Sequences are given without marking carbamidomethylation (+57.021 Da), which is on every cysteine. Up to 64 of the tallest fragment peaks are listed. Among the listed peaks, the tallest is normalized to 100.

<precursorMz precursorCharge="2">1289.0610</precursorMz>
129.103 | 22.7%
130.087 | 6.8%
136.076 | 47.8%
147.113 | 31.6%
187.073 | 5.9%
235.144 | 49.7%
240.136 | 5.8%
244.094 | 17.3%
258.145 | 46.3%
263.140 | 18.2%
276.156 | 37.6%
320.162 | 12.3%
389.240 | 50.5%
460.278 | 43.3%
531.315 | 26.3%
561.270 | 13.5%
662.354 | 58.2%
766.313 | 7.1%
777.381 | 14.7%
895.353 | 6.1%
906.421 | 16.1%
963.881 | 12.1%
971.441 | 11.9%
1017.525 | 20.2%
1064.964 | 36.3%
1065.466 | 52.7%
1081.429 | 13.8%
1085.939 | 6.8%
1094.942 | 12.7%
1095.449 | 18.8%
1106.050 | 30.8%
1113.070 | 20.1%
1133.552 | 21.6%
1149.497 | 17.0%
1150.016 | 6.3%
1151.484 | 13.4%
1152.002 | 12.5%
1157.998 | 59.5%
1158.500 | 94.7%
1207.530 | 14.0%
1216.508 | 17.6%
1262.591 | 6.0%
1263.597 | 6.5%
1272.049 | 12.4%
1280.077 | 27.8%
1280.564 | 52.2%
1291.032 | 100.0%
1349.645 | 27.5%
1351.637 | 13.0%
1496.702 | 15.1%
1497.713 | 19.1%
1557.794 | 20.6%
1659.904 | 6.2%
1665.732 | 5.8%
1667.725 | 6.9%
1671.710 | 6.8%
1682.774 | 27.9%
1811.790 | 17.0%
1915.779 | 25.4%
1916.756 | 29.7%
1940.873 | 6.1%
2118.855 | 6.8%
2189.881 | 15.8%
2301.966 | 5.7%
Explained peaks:
1158.500  y21^2 M+1
1157.998  y21^2
662.354  y6
1065.466  y19^2 M+1
1280.564  parent-NH3^2
389.240  y3
235.144  a2
136.076  imm Y
258.145  y2-H2O
460.278  y4
276.156  y2
1064.964  y19^2
147.113  y1
1682.774  y15
1349.645  y12
531.315  y5
1915.779  b17
129.103  y1-H2O
1133.552  y10
1497.713  y13 M+1
1095.449  b20^2 M+1
263.140  b2
244.094  internal-GEG
1149.497  y21-NH3^2
1811.790  y16
906.421  y8
1496.702  y13
777.381  y7
1207.530  y22^2
1081.429  b10
1151.484  b21^2
1094.942  b20^2
320.162  b3
766.313  b7
130.087  y1-NH3
1671.710  b15
1085.939  b20-H2O^2
1263.597  y11 M+1
895.353  b8
1940.873  y17
1262.591  y11
187.073  internal-GE
1665.732  y15-NH3
2301.966  b21
Candidates, best first:
#1 YVGEGMEEGEFSEAREDMAALEK (confidence 99%)
Molecular formula: C108H165N27O42S2
Precursor error: +1.1 ppm
Share of listed intensity explained: 74%
Cleavages seen: 19 of 22
Neutral mass: 2576.107 Da
Residues whose order the peaks leave open: G5-M6, G9-E10, A14-R15

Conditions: Source organism: Homo sapiens. The study asks how similar mesenchymal stem cells derived from human embryonic stem cells are to bone marrow-derived mesenchymal stem cells, using the parental embryonic stem cells as reference, by RNA-seq and SILAC proteomics. For proteomics, the three cell types were SILAC-labelled (light, medium, heavy) and mixed 1:1:1. Each mix was split into cytosolic, nuclear and chromatin-bound fractions in three replicates, and each was analysed in 12 peptide fractions. Recorded for this sample: material: cultured cells; method: SILAC triplex (light, medium, heavy), Q Exactive HCD DDA; mixed cell types: embryonic stem cells, embryonic stem cell-derived MSC, bone marrow-derived MSC; extract: cytosolic protein fraction; fraction: 1. The fragmentation method was HCD.